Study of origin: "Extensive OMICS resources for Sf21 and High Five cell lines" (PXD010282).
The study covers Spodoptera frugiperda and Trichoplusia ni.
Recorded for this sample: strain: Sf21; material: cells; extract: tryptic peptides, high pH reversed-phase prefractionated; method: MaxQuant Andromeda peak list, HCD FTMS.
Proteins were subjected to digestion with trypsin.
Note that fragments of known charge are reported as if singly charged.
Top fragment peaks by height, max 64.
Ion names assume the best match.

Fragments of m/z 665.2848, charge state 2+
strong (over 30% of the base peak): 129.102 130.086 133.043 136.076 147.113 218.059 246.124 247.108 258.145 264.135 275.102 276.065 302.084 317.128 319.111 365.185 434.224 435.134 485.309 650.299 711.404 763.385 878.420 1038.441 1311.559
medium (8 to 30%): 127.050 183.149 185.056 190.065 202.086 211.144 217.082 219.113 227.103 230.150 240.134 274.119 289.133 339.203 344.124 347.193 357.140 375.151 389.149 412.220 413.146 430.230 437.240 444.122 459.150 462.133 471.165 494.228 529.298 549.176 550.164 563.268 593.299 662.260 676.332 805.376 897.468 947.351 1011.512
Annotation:
ion	m/z
y1-H2O	129.102
y1-NH3	130.086
imm(C(cam))	133.043
imm(Y)	136.076
y1	147.113
y2-H2O	258.145
a2	264.135
b2-H2O	274.119
b2-NH3	275.102
y3	347.193
int(SESA)	375.151
int(C[Carbamidomethyl]DI)	389.149
y4	434.224
b3-NH3	435.134
b4-H2O	549.176
b4-NH3	550.164
y5	563.268
y6	650.299
b5-H2O	662.260
y7	763.385
y9	1038.441
Best candidate: QYC[Carbamidomethyl]DISESAEK
Estimated confidence: 0.99
Modifications: carbamidomethylation on C3
Elemental formula: C54H84N14O23S
Theoretical neutral mass: 1328.5554 Da
Bond coverage: 7 of 10